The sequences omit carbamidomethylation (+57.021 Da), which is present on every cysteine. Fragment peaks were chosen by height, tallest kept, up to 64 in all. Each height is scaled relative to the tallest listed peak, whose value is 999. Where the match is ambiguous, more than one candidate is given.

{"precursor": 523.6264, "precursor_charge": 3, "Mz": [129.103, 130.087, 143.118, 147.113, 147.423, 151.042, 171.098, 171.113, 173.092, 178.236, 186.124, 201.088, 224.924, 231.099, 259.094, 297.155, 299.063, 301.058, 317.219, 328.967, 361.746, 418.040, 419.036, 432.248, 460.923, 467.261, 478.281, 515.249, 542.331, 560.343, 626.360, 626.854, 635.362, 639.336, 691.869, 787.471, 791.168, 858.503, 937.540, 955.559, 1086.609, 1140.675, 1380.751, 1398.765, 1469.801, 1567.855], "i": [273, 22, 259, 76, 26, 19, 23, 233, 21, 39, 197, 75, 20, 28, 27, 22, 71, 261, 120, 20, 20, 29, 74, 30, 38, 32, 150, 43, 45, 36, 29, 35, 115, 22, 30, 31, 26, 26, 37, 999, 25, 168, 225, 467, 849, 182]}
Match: VAEEGKPANLKN(deam)GLK, secure, 99%
Chemical formula: C68H117N19O23 | Theoretical neutral mass: 1567.8570 Da | Precursor error: +0.3 ppm | Intensity explained: 81% | Bond coverage: 12 of 14 | Protein match: Putative rRNA methyltransferase (LOC113506023, A0A7E5WV27) | Protein positions: 576-590 | Organism: Trichoplusia ni | Observed mass: 1567.857 Da | Order not fixed by the main ion series: N9-L10, G13-L14
Labelled peaks:
- y9, 955.56
- y14, 1469.80
- y13, 1398.77
- y1-H2O, 129.10
- a2, 143.12
- b2, 171.11
- y13-H2O, 1380.75
- int GK, 186.12
- y11, 1140.68
- y9++, 478.28
- y3, 317.22
- y12++, 635.36
- y1, 147.11
- int AE, 201.09
- y10++, 542.33
- y5, 560.34
- y12-NH3++, 626.85
- y7, 787.47
- y4, 432.25
- y12-H2O++, 626.36
- int EE-CO, 231.10
- int EE, 259.09
- y8, 858.50
- y1-NH3, 130.09
- int AE-CO, 173.09

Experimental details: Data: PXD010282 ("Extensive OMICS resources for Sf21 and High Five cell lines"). The study's record names Spodoptera frugiperda and Trichoplusia ni. Sample details: strain: High Five; material: cells; extract: tryptic peptides, high pH reversed-phase prefractionated; method: MaxQuant Andromeda peak list, HCD FTMS. Digestion was done with trypsin. The software merged each recognised isotope cluster into one peak at charge 1.